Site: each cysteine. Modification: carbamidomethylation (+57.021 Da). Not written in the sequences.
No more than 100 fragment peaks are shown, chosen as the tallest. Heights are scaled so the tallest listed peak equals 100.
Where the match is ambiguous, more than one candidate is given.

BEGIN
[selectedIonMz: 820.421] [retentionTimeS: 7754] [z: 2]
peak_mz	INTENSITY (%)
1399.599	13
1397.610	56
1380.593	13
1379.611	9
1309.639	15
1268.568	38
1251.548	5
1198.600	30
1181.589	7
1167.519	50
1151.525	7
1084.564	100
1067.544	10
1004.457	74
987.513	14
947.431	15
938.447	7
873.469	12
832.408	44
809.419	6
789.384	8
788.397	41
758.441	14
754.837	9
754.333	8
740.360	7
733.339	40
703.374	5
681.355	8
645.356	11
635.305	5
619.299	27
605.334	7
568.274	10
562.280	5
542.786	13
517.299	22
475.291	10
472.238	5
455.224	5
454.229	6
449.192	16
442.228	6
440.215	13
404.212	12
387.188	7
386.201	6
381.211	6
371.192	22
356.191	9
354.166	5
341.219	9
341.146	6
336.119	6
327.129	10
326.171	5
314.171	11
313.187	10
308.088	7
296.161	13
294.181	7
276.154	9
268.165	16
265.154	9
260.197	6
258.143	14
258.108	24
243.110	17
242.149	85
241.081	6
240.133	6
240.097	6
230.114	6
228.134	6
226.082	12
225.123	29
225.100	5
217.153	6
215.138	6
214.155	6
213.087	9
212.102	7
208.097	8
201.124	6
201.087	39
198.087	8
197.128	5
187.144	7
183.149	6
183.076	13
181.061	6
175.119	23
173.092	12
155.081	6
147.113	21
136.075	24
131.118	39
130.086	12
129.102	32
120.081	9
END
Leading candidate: EAIQNPNDLQLQEK
How sure: high
Modifications: none
Monoisotopic mass: 1638.8213 Da
Matched intensity: 33%
Backbone bonds with an ion: 12 of 13
From protein: Uncharacterized protein isoform X1 (fam49al, A0AC58HY01)
Protein positions: 65-78
Order not shown by the fragments: E1-A2
Marked peaks: 129.102 [y1-H2O], 130.086 [y1-NH3], 147.113 [y1], 173.092 [a2], 183.076 [b2-H2O], 201.087 [b2], 258.143 [y2-H2O], 276.154 [y2], 296.161 [b3-H2O], 313.187 [int. AIQ], 314.171 [b3], 327.129 [int. PND], 356.191 [int. IQN], 386.201 [y3-H2O], 387.188 [y3-NH3], 404.212 [y3], 440.215 [int. PNDL], 442.228 [b4], 517.299 [y4], 542.786 [y9++], 568.274 [int. PNDLQ], 645.356 [y5], 681.355 [int. PNDLQL], 758.441 [y6], 873.469 [y7], 987.513 [y8], 1067.544 [y9-NH3], 1084.564 [y9], 1181.589 [y10-NH3], 1198.600 [y10], 1309.639 [y11-NH3]
Likely co-fragmented peptide: IQETYGDVNGLCNR (2+, m/z 819.88): 175.119 [y1], 242.149 [b2], 371.192 [b3], 449.192 [y3], 472.238 [b4], 562.280 [y4], 619.299 [y5], 635.305 [b5], 733.339 [y6], 832.408 [y7], 947.431 [y8], 1004.457 [y9], 1167.519 [y10], 1268.568 [y11], 1397.610 [y12]

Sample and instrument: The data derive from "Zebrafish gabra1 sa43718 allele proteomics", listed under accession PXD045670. Sample species: Danio rerio. Recorded for this sample: material: whole brain homogenate. The proteins had been digested by trypsin. MS instrument: Q Exactive.